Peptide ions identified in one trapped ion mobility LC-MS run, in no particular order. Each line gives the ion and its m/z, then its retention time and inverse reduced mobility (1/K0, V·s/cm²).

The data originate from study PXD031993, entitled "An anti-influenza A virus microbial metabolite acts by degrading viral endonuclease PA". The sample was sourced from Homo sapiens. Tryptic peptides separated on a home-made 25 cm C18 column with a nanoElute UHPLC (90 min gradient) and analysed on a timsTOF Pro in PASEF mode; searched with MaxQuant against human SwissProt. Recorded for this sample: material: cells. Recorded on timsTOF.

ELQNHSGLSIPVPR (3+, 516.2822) RT 42.0 min; 1/K0 = 0.809
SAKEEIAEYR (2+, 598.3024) RT 12.9 min; 1/K0 = 0.939
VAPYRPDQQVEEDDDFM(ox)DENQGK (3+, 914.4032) RT 31.3 min; 1/K0 = 0.975
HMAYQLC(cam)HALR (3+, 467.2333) RT 22.9 min; 1/K0 = 0.797
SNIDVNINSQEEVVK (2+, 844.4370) RT 38.3 min; 1/K0 = 1.069
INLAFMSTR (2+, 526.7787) RT 55.0 min; 1/K0 = 0.865
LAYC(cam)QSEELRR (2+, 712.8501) RT 17.6 min; 1/K0 = 1.016
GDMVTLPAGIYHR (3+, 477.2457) RT 47.7 min; 1/K0 = 0.798
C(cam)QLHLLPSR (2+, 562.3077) RT 31.4 min; 1/K0 = 0.902
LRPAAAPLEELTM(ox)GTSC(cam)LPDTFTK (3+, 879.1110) RT 69.7 min; 1/K0 = 0.997
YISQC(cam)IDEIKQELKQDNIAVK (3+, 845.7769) RT 61.7 min; 1/K0 = 1.038
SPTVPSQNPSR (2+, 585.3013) RT 10.3 min; 1/K0 = 0.882
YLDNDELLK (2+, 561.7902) RT 38.5 min; 1/K0 = 0.902
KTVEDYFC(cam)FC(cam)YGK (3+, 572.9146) RT 55.4 min; 1/K0 = 0.802
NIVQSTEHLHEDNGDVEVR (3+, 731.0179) RT 26.2 min; 1/K0 = 0.950
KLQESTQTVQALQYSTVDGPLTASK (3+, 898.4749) RT 50.3 min; 1/K0 = 1.022
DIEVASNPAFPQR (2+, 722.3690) RT 42.1 min; 1/K0 = 0.990
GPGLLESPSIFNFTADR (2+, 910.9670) RT 80.4 min; 1/K0 = 1.122
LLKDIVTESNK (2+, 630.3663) RT 25.0 min; 1/K0 = 0.970
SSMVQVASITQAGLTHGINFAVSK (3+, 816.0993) RT 72.3 min; 1/K0 = 0.974
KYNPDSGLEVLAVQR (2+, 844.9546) RT 44.3 min; 1/K0 = 1.079
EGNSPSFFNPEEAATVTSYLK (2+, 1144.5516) RT 79.3 min; 1/K0 = 1.249
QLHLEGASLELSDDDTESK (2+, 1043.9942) RT 45.0 min; 1/K0 = 1.194
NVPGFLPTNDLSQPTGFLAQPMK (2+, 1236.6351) RT 80.4 min; 1/K0 = 1.330
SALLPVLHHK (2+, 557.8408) RT 26.7 min; 1/K0 = 0.928
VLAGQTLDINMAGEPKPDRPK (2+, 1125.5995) RT 39.4 min; 1/K0 = 1.320
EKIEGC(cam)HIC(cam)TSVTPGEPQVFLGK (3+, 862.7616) RT 46.3 min; 1/K0 = 0.993
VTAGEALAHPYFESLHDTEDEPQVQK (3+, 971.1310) RT 48.2 min; 1/K0 = 1.138
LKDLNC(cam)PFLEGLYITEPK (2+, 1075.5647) RT 74.7 min; 1/K0 = 1.247
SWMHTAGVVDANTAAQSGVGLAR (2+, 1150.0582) RT 47.4 min; 1/K0 = 1.271
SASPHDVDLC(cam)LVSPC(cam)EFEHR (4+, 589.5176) RT 51.5 min; 1/K0 = 0.874
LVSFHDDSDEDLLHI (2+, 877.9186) RT 64.6 min; 1/K0 = 1.119
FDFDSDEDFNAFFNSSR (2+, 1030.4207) RT 80.2 min; 1/K0 = 1.184
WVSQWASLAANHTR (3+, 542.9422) RT 47.5 min; 1/K0 = 0.840
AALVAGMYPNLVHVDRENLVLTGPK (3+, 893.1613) RT 66.2 min; 1/K0 = 1.142
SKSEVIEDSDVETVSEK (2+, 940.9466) RT 22.9 min; 1/K0 = 1.129
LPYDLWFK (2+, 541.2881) RT 73.5 min; 1/K0 = 0.885
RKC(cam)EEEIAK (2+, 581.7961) RT 6.5 min; 1/K0 = 0.929
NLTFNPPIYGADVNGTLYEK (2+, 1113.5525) RT 71.6 min; 1/K0 = 1.246